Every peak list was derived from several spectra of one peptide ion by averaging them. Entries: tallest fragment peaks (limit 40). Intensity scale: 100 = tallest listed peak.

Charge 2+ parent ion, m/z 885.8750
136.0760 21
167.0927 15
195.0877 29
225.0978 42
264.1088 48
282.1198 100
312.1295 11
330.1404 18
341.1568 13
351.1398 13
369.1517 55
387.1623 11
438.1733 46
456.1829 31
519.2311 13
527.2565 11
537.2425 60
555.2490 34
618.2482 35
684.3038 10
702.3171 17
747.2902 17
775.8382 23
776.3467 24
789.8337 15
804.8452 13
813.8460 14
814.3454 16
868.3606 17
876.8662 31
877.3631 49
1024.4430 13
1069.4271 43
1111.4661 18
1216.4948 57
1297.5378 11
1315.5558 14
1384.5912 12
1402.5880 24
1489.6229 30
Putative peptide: SGHSSVFGQHESGSGHSS (prob. 0.99)
Molecular formula: C71H103N25O29
Calculated mass: 1769.7354 Da
Source protein: Hornerin (HRNR, Q86YZ3)
Residues whose order the peaks leave open: S1-G2, G8-H10, S12-G13
Marked peaks: 167.0927: int GH-CO; 195.0877: int GH; 225.0978: int HS; 264.1088: b3-H2O; 282.1198: b3; 312.1295: y3-H2O; 330.1404: y3; 341.1568: a4; 351.1398: b4-H2O; 369.1517: b4; 387.1623: y4; 438.1733: b5-H2O; 456.1829: b5; 527.2565: a6; 537.2425: b6-H2O; 555.2490: b6; 618.2482: y7; 684.3038: b7-H2O; 702.3171: b7; 747.2902: y8; 789.8337: b16++; 804.8452: y16-H2O++; 813.8460: y16++; 814.3454: y16++ 13C; 876.8662: precursor-H2O++; 877.3631: precursor-NH3++; 1024.4430: b10; 1069.4271: y11; 1216.4948: y12; 1297.5378: b13; 1315.5558: y13; 1384.5912: b14; 1402.5880: y14; 1489.6229: y15

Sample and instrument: The sample material stems from Homo sapiens. Ion dissociation was performed by HCD.